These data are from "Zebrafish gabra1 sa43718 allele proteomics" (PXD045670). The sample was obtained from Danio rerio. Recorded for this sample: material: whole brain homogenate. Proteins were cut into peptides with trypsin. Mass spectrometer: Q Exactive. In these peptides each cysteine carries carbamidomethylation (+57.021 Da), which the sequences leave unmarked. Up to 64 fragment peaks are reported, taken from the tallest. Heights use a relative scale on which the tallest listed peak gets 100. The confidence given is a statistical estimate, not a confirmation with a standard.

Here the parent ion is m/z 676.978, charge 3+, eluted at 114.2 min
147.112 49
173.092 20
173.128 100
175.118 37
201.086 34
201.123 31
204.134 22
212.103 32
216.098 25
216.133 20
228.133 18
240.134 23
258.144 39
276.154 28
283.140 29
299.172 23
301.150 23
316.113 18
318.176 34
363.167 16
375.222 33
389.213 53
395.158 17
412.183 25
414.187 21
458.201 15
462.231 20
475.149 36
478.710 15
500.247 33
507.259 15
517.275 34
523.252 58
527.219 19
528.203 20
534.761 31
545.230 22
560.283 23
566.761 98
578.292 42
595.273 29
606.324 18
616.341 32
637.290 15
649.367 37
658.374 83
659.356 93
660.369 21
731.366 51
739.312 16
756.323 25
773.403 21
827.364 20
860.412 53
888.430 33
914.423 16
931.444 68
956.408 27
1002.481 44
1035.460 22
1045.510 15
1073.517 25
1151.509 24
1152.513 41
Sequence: TNGNASPNAEAAAEDVQANGK
Match confidence: confident
Alternative assignments: n/a
Formula: C80H129N27O35
Theoretical neutral mass: 2027.9144 Da
Share of listed intensity explained: 40%
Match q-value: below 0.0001
Precursor neutral mass: 2027.912 Da
Explained peaks: 147.112 y1 +K; 204.134 y2 +G; 318.176 y3 +N; 389.213 y4 +A; 517.275 y5 +Q; 616.341 y6 +V; 731.366 y7 +D; 860.412 y8 +E; 931.444 y9 +A; 1002.481 y10 +A; 1073.517 y11 +A; 216.098 b2 +TN; 458.201 b5 +GNA; 545.230 b6 +S; 756.323 b8 +PN; 827.364 b9 +A; 956.408 b10 +E; 301.150 y3-NH3; 500.247 y5-NH3; 914.423 y9-NH3; 527.219 b6-H2O; 528.203 b6-NH3; 1151.509 b13-H2O; 283.140 internal-PNA; 299.172 internal-VQA; 316.113 internal-AED; 412.183 internal-PNAE